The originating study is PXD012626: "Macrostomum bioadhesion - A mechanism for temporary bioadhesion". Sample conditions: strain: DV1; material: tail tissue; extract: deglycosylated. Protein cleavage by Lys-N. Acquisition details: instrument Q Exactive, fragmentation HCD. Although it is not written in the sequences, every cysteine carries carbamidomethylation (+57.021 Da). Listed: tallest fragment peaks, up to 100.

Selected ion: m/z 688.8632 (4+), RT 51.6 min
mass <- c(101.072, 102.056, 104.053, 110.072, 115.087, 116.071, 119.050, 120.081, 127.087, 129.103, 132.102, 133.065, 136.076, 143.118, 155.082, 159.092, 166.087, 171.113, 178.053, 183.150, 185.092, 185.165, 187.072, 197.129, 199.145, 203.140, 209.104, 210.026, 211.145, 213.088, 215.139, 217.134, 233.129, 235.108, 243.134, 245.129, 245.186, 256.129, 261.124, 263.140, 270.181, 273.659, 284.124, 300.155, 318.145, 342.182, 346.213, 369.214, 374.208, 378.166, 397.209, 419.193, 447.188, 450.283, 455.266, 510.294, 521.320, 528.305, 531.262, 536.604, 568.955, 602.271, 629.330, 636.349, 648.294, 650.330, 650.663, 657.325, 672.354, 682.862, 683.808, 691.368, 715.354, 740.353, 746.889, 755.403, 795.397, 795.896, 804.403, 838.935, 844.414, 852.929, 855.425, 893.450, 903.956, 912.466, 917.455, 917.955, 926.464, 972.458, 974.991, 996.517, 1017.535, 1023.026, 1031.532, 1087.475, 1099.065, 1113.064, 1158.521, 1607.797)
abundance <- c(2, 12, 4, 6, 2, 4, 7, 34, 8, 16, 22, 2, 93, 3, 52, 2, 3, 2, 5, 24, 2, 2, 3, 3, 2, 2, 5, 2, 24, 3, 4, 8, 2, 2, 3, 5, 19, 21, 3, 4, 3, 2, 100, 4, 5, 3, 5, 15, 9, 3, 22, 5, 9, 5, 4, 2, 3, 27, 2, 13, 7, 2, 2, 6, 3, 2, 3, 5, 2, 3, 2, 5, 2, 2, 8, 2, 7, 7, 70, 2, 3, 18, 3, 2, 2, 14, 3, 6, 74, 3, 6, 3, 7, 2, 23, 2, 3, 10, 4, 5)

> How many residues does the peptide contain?
Residues: 24.

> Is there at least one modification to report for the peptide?
No, none to report.

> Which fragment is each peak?
internal PGE (284.124); imm(Y) (136.076); b16++ (926.464); b14++ (804.403); internal PG (155.082); imm(F) (120.081); y5 (528.305); internal PL-CO (183.150); internal PL (211.145); b18++ (1031.532); internal PGEI (397.209); y1 (132.102); y2 (245.186); b15++ (852.929); b14+++ (536.604); imm(E) (102.056); b19++ (1113.064); internal PLY (374.208); internal YPGE (447.188); b4-NH3++ (217.134); b13++ (746.889); internal PG-CO (127.087); b15+++ (568.955); b14-NH3++ (795.896); b14-H2O++ (795.397); b17++ (974.991); b6 (636.349); imm(H) (110.072); b16-NH3++ (917.955); internal PLYPGE (657.325); internal PF (245.129); b4 (450.283); internal YPG (318.145); internal AH (209.104); b14 (1607.797); y6 (691.368); internal EI-CO (215.139); internal GEI (300.155); internal PFPL (455.266); imm(M) (104.053); internal EI (243.134); b17+++ isotope (650.663); internal YP (261.124); b15-NH3++ (844.414); internal PFP (342.182); internal DP (213.088); internal AD (187.072); b5 (521.320); b12++ (682.862); b16-H2O++ (917.455); b8 (893.450); internal YP-CO (233.129); internal DP-CO (185.092); y5-H2O (510.294); imm(Q) (101.072); b18-NH3++ (1023.026); b17+++ (650.330)

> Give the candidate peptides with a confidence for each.
KLAHADQEIRMAQDPFPLYPGEIL
Conf.: very high

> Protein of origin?
Major vault protein (A0A1I8JD39), residues 89 to 112; it is shared, with other genes numbering 2.

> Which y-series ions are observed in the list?
y1, y2, y5 and y6.

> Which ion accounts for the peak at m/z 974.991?
The signal at m/z 974.991 is annotated b17++: the first 17 residues (KLAHADQEIRMAQDPFP), charge 2+.